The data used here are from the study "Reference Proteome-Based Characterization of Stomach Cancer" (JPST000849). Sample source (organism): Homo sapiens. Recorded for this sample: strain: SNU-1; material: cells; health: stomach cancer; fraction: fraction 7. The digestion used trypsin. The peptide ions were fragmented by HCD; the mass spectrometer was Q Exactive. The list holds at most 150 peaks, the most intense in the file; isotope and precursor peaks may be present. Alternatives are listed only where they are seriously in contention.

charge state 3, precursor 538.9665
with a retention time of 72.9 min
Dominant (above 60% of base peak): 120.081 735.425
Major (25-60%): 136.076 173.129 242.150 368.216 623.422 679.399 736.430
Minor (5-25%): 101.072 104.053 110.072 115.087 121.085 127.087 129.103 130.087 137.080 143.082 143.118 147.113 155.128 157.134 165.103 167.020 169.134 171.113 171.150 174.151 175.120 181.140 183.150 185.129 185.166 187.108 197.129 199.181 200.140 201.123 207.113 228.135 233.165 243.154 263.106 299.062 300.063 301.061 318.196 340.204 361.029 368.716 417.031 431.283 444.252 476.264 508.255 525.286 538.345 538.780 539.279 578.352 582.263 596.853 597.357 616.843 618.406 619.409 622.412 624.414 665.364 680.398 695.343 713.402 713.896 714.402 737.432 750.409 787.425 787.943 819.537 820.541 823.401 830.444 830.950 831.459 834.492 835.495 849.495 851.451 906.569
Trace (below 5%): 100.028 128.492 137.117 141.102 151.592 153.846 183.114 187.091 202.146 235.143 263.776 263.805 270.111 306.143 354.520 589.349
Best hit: NAHSTAIAGLTFLHR[Label:13C(6)] [95%]
PTMs: a heavy SILAC label on R15
Molecular formula: C65[13C]6H113N23O20
Error: +2.7 ppm
Intensity explained: 18%
Backbone bonds with an ion: 9 of 14
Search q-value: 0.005
Measured neutral mass: 1613.878 Da
Order not shown by the fragments: N1-A6
Fragment matches: [(110.072, "immonium H"), (120.081, "immonium F"), (121.085, "immonium F+i"), (181.140, "y1"), (318.196, "y2"), (340.204, "y5^2"), (431.283, "y3"), (578.352, "y4"), (582.263, "b6"), (679.399, "y5"), (680.398, "y5+i"), (695.343, "b7"), (823.401, "b9"), (849.495, "y7")]